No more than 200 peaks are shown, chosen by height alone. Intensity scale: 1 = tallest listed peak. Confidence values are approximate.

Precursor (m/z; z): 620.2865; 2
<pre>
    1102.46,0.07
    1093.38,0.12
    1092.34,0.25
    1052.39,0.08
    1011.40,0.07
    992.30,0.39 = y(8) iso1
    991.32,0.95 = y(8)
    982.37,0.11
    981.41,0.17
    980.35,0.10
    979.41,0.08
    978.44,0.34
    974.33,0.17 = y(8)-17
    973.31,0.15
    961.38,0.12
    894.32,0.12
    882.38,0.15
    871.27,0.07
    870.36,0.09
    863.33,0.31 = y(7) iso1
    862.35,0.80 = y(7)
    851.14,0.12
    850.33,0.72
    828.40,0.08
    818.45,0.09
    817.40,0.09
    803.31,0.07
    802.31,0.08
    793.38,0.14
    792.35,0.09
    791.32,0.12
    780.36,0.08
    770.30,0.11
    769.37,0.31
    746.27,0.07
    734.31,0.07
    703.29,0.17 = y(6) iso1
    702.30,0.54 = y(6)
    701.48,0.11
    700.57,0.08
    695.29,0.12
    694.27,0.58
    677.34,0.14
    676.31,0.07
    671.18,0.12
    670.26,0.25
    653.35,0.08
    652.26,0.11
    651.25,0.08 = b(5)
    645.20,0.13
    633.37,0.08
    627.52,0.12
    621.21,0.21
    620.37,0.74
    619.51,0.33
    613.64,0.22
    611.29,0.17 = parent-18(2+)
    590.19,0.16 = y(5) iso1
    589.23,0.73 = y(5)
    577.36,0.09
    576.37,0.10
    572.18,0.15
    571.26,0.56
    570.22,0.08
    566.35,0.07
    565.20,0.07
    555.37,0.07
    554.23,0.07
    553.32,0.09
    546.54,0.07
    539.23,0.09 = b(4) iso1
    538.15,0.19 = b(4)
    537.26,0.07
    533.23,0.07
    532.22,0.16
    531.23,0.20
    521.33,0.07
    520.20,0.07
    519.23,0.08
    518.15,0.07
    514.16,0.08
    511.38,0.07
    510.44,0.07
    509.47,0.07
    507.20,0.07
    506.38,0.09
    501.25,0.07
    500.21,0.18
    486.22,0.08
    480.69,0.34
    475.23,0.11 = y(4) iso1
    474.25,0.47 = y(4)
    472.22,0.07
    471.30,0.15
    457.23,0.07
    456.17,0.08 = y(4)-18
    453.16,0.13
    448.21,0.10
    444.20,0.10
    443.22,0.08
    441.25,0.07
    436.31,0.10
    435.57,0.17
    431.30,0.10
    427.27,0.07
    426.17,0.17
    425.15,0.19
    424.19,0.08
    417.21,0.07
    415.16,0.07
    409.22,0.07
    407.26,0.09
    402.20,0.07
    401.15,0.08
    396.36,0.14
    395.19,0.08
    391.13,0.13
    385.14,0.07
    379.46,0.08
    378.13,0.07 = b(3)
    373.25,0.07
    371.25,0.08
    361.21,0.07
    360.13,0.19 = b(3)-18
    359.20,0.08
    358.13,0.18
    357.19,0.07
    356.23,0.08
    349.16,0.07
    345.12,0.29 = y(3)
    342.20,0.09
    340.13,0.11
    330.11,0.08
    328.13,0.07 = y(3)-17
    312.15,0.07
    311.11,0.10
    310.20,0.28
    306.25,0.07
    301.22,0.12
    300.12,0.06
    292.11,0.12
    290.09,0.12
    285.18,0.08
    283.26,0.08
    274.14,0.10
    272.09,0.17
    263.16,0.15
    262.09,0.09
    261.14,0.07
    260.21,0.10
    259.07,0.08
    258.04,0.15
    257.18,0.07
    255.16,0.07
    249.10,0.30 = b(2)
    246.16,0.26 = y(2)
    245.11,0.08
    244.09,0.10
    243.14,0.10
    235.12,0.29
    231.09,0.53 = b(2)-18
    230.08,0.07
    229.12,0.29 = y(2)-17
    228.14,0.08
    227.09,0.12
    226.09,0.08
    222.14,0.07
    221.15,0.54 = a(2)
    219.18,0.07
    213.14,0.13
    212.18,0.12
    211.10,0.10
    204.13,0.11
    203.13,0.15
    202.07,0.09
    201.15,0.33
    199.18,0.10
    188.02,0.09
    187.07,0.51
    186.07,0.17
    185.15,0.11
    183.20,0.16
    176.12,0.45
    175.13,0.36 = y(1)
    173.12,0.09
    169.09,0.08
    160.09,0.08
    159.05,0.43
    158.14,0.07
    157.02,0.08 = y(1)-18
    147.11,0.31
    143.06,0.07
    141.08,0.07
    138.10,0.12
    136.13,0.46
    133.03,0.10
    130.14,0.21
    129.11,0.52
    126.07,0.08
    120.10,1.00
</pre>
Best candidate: FTEC(+57.02)LDEVAR (99%)
Modified residues: carbamidomethylation on C4 | Chemical formula: C52H82N14O19S | Calculated monoisotopic mass: 1238.5601 Da | Explained intensity: 26% | Precursor neutral mass: 1238.558 Da

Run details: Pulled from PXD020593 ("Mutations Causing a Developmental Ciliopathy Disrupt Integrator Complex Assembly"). Organisms in this study: Drosophila melanogaster and Homo sapiens. The sample: strain: S2. Proteins were subjected to digestion with trypsin. Measured on Orbitrap Fusion. Fragment tolerance: 0.5 m/z.